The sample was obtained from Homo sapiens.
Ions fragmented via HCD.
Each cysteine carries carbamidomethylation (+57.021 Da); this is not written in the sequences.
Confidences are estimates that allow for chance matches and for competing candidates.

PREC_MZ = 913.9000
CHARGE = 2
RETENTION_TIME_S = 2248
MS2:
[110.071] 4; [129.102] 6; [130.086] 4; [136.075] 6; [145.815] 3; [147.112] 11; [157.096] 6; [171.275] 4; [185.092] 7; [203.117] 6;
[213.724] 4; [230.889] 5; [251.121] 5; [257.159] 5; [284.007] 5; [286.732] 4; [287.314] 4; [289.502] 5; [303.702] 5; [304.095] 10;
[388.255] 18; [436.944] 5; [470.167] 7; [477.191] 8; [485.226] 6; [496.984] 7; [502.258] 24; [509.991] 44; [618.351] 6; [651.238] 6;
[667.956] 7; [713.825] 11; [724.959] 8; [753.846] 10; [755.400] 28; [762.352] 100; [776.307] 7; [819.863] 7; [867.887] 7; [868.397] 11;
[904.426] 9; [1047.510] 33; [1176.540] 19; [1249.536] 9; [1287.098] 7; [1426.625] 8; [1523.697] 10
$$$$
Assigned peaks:
| m/z | ion |
|---|---|
| 147.112 | y1 +K |
| 388.255 | y3 +LQ |
| 618.351 | y5 +TE |
| 755.400 | y6 +H |
| 1047.510 | y8 +YE |
| 1176.540 | y9 +E |
| 1426.625 | y11 +SY |
| 713.825 | y11(2+) |
| 1523.697 | y12 +P |
| 762.352 | y12(2+) |
| 819.863 | y13(2+) +D |
| 304.095 | b3 +MGD |
| 651.238 | b6 +PSY |
| 129.102 | y1-18 |
| 130.086 | y1-17 |
| 257.159 | y2-18 |
| 753.846 | y12-17(2+) |
| 470.167 | b5-18 |
| 157.096 | int(PS-28) |
| 185.092 | int(PS) |
| 110.071 | imm H |
| 136.075 | imm Y |
Proposed sequence: MGDPSYEYEHTELQK
ID confidence: secure
Calculated mass: 1825.7829 Da; Precursor error: +1.4 ppm; Explained intensity: 61%; Backbone bonds with an ion: 9 of 14; Protein: Radial spoke head protein 9 homolog (RSPH9, Q9H1X1); Species: Homo sapiens; Precursor neutral mass: 1825.785 Da